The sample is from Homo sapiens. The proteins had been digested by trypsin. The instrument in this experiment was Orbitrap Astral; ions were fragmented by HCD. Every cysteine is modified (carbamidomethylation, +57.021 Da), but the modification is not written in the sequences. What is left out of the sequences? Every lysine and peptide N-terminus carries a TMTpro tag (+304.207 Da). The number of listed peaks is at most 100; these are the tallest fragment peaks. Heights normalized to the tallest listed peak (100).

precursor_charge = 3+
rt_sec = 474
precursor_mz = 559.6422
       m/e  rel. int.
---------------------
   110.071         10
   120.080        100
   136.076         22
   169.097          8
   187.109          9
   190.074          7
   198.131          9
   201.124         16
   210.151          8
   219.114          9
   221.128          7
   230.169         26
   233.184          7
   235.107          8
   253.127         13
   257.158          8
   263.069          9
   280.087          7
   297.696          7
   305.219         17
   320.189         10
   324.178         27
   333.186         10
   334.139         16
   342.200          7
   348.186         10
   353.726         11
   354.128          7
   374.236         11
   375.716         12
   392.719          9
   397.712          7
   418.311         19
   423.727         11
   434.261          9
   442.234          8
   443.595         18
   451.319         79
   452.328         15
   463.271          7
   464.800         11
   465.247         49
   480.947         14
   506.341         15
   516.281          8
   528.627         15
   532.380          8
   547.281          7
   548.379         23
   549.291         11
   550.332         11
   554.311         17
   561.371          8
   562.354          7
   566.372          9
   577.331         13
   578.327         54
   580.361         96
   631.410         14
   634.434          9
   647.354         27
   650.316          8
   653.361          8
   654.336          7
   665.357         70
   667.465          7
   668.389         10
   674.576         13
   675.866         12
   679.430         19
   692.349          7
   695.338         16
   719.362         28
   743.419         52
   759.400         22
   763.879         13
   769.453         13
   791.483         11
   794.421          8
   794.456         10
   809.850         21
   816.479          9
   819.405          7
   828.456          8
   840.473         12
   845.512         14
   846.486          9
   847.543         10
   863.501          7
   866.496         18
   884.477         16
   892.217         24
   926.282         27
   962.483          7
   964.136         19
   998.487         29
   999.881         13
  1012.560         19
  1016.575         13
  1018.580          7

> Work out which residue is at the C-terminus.
It is lysine (K).

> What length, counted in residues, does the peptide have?
It has 9 residues.

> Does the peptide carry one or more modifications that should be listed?
The answer is no.

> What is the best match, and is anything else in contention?
CISFADVEK (0.99)

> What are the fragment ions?
imm(F) 120.080, int. FAD 334.139, y(1) 451.319, b(1) 465.247, a(2) 550.332, y(2)-H2O 562.354, b(2) 578.327, y(2) 580.361, b(3)-H2O 647.354, b(3) 665.357, y(3) 679.430, b(4)-H2O 794.421, y(4) 794.456, b(6) 998.487, y(6) 1012.560

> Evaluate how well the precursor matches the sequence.
Calculation gives m/z 559.6440, hence an error of -3.1 ppm.

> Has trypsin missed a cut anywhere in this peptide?
None present.

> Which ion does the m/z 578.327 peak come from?
The m/z 578.327 peak is b(2), meaning the first 2 residues (CI), charge 1+.

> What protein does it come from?
Serine racemase (SRR, Q9GZT4), residues 6 to 14.